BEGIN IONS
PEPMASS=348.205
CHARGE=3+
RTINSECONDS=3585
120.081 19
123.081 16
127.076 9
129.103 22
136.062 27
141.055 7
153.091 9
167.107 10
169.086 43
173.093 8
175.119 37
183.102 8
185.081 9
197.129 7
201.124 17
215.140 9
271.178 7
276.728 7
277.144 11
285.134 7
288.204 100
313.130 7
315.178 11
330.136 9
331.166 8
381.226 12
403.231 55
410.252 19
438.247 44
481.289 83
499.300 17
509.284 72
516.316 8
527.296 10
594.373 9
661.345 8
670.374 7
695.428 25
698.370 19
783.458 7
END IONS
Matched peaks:
y1 175.119
y2 288.204
y3 403.231
y4 516.316
b5 527.296
y2-NH3 271.178
b3-H2O 381.226
b4-H2O 438.247
b5-H2O 509.284
a2 215.140
a5 499.300
Best hit: EIRGALDLR
ID confidence: 0.99
Modified residues: none
Theoretical neutral mass: 1041.5931 Da
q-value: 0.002
Protein: Protocadherin beta-14 (PCDHB14, Q9Y5E9)
Position in protein: 2-10
Stretches of unproven order: E1-A5

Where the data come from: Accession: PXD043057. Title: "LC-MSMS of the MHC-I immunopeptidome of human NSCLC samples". The sample material stems from Homo sapiens. Sample conditions: material: lung tumor tissue; clinical group: non-small cell lung carcinoma; extract: MHC class I immunoprecipitation (W6/32), eluted peptides. Peptides analyzed as is, no protease digest. Note that the instrument was orbitrap.